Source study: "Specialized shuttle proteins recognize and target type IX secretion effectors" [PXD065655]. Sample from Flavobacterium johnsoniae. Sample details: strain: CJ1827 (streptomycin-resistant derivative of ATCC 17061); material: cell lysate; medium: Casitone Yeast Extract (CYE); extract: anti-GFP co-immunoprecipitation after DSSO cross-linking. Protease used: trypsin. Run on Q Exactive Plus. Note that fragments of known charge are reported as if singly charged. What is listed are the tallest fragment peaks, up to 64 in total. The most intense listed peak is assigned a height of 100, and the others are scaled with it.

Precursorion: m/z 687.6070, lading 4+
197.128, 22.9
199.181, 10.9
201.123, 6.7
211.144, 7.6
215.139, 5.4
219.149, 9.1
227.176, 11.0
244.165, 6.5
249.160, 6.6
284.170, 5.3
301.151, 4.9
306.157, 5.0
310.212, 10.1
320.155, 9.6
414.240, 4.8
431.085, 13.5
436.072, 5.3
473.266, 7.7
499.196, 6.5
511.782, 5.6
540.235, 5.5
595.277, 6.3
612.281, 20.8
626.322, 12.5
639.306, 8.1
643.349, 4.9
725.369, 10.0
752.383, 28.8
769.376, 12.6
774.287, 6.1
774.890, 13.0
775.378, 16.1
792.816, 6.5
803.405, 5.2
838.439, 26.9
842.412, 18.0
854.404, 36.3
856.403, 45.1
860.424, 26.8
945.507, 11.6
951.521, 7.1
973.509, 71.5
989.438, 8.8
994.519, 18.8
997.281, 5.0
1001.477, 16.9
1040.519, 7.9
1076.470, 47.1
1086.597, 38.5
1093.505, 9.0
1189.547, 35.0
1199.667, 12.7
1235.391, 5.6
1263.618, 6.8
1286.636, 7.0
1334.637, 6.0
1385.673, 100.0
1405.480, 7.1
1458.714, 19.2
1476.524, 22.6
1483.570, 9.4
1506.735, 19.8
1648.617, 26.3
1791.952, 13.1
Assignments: 284.170 [y2], 310.212 [internal-PVI], 414.240 [b4], 595.277 [y10²⁺], 626.322 [b6], 842.412 [b8-H2O], 860.424 [b8], 945.507 [b17²⁺], 973.509 [b9], 989.438 [y8], 1076.470 [y9], 1086.597 [b10], 1189.547 [y10], 1199.667 [b11], 1385.673 [y12]
What it could be:
  VSARPDFSLLIYPVISMENETTHK (secure)
Monoisotopic mass: 2746.4000 Da
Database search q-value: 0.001
Organism: Flavobacterium johnsoniae
Observed mass: 2746.399 Da
Order not shown by the fragments: V1-R4, P5-D6, F7-S8, P13-V14, E18-T22, H23-K24